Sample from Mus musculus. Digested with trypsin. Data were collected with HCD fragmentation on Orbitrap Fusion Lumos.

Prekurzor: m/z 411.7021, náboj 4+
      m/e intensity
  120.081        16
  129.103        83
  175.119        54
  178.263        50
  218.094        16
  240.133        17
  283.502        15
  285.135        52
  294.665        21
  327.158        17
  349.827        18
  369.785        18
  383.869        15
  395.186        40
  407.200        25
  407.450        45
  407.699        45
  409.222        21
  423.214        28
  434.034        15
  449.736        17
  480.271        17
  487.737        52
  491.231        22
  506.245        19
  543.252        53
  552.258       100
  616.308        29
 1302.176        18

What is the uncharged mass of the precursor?
That works out to 1642.779 Da: (m/z − 1.00728) × 4.

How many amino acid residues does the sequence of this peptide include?
12 amino acid residues.

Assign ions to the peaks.
- 175.119: y1 +R
- 294.665: y4^2 +RQE
- 423.214: y6^2 +QE
- 487.737: y7^2 +E
- 552.258: y8^2 +E
- 616.308: y9^2 +K
- 285.135: b2 +HF
- 543.252: y8-H2O^2
- 395.186: b3-H2O
- 327.158: b5-NH3^2
- 407.200: precursor-H2O^4
- 407.450: precursor-NH3^4
- 120.081: imm. F
- 407.699: precursor-NH3^4 M+1

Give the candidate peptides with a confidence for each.
HFQKEEQERQER (confidence 0.99)

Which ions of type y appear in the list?
y1, y4, y6, y7, y8 and y9.

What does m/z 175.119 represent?
m/z 175.119: y1, the last residue (R), charge 1+.

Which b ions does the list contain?
b2.